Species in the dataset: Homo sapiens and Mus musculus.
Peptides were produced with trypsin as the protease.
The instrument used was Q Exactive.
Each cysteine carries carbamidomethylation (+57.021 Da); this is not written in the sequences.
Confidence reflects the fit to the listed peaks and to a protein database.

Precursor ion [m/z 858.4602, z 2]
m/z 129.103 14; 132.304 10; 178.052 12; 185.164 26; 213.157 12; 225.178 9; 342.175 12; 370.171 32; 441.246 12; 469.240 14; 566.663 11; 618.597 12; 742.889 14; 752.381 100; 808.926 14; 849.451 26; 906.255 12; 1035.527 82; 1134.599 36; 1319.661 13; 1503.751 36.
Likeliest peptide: VLPSNAVWMENSKLK
Match probability: 90%
Mods: none | Formula: C77H126N20O22S | Calculated mass: 1714.9076 Da | Error: -1.0 ppm | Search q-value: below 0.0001 | Neutral mass: 1714.906 Da | Stretches of unproven order: P3-S4, N5-A6, M9-K15
Explained peaks: y1-H2O+ = 129.103, a2+ = 185.164, b2+ = 213.157, int. PSNA = 370.171, int. PSNAV = 469.240, y13++ = 752.381, y14++ = 808.926, y7+ = 849.451, y8+ = 1035.527, y9+ = 1134.599, y11+ = 1319.661, y13+ = 1503.751